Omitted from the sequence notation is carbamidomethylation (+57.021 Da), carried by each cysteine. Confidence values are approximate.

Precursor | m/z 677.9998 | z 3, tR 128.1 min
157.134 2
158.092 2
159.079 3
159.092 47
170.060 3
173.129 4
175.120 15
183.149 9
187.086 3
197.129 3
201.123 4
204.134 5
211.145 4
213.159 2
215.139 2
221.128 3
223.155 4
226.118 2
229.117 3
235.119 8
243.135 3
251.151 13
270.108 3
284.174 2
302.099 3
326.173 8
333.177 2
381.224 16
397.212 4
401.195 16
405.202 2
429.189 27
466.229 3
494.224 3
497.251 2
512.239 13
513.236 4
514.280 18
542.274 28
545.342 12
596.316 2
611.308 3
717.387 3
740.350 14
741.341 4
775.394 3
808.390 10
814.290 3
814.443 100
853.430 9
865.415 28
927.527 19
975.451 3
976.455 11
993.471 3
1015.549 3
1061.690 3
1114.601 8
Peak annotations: 284.174 y2 +HK, 381.224 y3 +P, 596.316 y5 +NT, 808.390 y7 +PD, 865.415 y8 +G, 993.471 y9 +Q, 497.251 y9^2, 211.145 b2 +PL, 326.173 b3 +D, 397.212 b4 +A, 512.239 b5 +D, 611.308 b6 +V, 740.350 b7 +E, 853.430 b8 +L, 975.451 y9-H2O, 976.455 y9-NH3, 494.224 b5-H2O, 183.149 a2, 270.108 int(GPD), 302.099 int(DAD), 159.092 immonium W
Leading candidate: PLDADVELWQGPDNTPHK (prob. 99%)
Calculated mass: 2030.9698 Da
Mass error: +3.8 ppm
Share of listed intensity explained: 37%
Backbone bonds with an ion: 13 of 17
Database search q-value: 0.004
Order not fixed by the main ion series: P1-L2, P12-D13, N14-T15, H17-K18

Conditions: Experimental condition: organism: Thalassiosira pseudonana; strain: CCMP1335; material: whole cells; treatment: cobalt added (no zinc); time: log phase; medium: EDTA-buffered trace metal seawater medium. Protein cleavage by trypsin. Spectrometer: Q Exactive.